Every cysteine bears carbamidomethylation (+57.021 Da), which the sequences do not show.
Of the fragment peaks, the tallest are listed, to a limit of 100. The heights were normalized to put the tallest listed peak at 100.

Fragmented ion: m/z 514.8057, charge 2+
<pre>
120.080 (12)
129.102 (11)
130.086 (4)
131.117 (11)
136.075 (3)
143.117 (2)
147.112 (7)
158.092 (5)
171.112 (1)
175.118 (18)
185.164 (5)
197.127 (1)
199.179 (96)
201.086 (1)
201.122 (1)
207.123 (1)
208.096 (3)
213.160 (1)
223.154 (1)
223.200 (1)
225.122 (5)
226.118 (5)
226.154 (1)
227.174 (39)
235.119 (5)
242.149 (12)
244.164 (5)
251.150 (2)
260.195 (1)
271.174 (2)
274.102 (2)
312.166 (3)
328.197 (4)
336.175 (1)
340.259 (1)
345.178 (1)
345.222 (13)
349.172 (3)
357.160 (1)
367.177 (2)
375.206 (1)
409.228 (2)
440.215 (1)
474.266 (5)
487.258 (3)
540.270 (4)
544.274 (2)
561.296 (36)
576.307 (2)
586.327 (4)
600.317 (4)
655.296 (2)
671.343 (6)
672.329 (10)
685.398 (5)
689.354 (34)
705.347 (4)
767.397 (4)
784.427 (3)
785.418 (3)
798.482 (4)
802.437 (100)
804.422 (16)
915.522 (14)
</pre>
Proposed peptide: IILQSEGLR (confidence 99%)
Elemental formula: C45H81N13O14
Explained intensity: 71%
Protein's organism: Mus musculus
Order taken from the database: G7-L8
Assignments: y7+ (802.437) | a2+ (199.179) | b2+ (227.174) | y5+ (561.296) | y6+ (689.354) | y1+ (175.118) | y8+ (915.522) | y3+ (345.222) | y6-NH3+ (672.329) | y6-H2O+ (671.343) | y1-NH3+ (158.092) | y4+ (474.266) | y3-NH3+ (328.197) | y7-NH3+ (785.418) | y7-H2O+ (784.427) | int(SEG) (274.102) | y2-NH3+ (271.174) | int(GL-CO) (143.117) | y5-NH3+ (544.274) | y6-H2O++ (336.175) | b3+ (340.259) | int(GL) (171.112) | y6++ (345.178)
Likely co-fragmented peptide: LQAEAPHIVVGTPGR, 3+, precursor 515.62. Ions: b2+ (242.149) | y5+ (487.258) | y6+ (586.327) | y7+ (685.398) | y8+ (798.482)

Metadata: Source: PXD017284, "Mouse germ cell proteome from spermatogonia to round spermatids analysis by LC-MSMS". The sample was obtained from Mus musculus. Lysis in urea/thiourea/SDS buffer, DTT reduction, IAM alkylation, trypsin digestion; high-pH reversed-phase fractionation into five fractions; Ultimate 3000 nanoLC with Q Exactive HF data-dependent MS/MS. Recorded for this sample: material: male germ cells; fraction: fraction 3. Digest: trypsin. Instrument: Q Exactive HF; fragmentation: HCD.